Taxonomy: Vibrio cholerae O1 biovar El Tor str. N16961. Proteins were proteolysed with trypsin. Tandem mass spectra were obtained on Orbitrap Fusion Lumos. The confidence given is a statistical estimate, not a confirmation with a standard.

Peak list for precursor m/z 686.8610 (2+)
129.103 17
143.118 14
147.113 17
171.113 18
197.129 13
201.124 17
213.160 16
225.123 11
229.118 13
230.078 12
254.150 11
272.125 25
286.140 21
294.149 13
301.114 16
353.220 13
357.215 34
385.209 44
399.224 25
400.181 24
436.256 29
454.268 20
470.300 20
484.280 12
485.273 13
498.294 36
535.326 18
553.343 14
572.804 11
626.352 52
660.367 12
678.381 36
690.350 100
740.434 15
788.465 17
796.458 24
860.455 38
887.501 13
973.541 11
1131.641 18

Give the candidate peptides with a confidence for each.
- VANDLGIPADLM(+15.99)K 98%

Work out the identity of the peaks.
129.103 y1-H2O, 143.118 a2, 147.113 y1, 171.113 b2, 286.140 internal DLG, 294.149 y2, 301.114 internal AND, 399.224 internal DLGI, 400.181 b4, 626.352 y6-CH4SO, 690.350 y6, 796.458 y8-CH4SO, 860.455 y8, 973.541 y9

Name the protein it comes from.
Ubiquinol--cytochrome c reductase, cytochrome c1 (VC_0575, Q9KUE6), residues 63 to 75.

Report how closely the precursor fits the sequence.
Error +0.5 ppm vs. calculated m/z 686.8607.

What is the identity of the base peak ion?
m/z 690.350 is y6: the last 6 residues (PADLMK), charge 1+.